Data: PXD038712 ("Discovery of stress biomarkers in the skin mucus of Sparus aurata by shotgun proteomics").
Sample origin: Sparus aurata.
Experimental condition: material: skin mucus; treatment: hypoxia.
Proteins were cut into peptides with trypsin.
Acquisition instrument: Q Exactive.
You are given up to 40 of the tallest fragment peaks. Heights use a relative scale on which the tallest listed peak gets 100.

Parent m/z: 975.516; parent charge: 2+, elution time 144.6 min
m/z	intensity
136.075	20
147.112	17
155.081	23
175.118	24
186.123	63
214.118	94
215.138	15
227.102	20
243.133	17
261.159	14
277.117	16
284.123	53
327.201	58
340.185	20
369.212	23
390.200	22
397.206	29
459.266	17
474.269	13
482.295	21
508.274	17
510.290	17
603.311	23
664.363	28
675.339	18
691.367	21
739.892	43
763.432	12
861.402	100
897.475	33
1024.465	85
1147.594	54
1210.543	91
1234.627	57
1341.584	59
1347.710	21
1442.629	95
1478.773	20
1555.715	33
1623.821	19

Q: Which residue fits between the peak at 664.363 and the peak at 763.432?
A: Subtraction gives 99.069, which matches the residue mass of valine (V) (99.068).

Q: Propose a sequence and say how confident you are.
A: NVIFEISPSEAVGVFDVK
Estimated confidence: 0.99

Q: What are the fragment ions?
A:
| m/z | ion |
|---|---|
| 214.118 | b2 |
| 186.123 | a2 |
| 327.201 | b3 |
| 1234.627 | y12 |
| 1147.594 | y11 |
| 664.363 | y6 |
| 603.311 | b5 |
| 390.200 | IFE internal |
| 1347.710 | y13 |
| 1623.821 | y15 |
| 508.274 | y4 |
| 147.112 | y1 |
| 474.269 | b4 |
| 763.432 | y7 |
Likely interfering peptide: GPELLTM[+15.9949]WFGESEANVR, charge 2, m/z 976.46; its peaks: b2 155.081, y1 175.118, b3 284.123, b4 397.206, y4 459.266, b5 510.290, y6 675.339, y8 861.402, y11 1341.584, y12 1442.629, y13 1555.715